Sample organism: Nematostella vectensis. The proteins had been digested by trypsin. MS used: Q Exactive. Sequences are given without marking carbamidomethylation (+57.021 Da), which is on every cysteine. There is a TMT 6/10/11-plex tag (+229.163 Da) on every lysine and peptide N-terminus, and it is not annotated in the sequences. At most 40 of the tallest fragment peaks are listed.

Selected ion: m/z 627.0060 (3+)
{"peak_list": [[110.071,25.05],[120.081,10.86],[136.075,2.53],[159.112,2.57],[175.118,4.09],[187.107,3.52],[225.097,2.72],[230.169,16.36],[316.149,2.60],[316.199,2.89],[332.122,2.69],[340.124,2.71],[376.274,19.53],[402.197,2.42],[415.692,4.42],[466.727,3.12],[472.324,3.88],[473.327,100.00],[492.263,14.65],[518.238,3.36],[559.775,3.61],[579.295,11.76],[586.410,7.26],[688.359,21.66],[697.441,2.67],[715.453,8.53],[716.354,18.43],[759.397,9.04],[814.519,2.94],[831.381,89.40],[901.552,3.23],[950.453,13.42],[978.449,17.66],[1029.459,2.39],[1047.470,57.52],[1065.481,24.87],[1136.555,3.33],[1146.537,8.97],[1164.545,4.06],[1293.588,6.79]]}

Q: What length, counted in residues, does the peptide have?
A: Residue count: 12.

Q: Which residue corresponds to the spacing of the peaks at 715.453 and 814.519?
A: The distance between the peaks is 99.066, which fits the residue mass of valine (V), 99.068.

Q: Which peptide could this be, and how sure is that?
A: FDSHDFSVEIPK (prob. 0.99)

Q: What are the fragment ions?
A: 110.07 (immonium H) | 120.08 (immonium F) | 159.11 (internal SV-CO) | 187.11 (internal SV) | 225.10 (internal SH) | 230.17 (whole tag) | 316.15 (internal SVE) | 340.12 (internal DSH) | 376.27 (y1) | 473.33 (y2) | 492.26 (b2) | 579.30 (b3) | 586.41 (y3) | 688.36 (a4) | 697.44 (y4-H2O) | 715.45 (y4) | 716.35 (b4) | 814.52 (y5) | 831.38 (b5) | 901.55 (y6) | 950.45 (a6) | 978.45 (b6) | 1047.47 (b7-H2O) | 1065.48 (b7) | 1136.56 (a8) | 1146.54 (b8-H2O) | 1164.55 (b8) | 1293.59 (b9)

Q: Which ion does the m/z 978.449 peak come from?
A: The peak at m/z 978.449 is b6: the first 6 residues (FDSHDF), charge 1+.

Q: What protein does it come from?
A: Cilia and flagella associated protein 94 (NEMVEDRAFT_v1g98950, A7RZG1), residues 133 to 144.

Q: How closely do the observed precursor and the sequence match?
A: The calculated m/z equals 627.0049; accordingly, the error equals +1.7 ppm.

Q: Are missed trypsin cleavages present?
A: None were missed.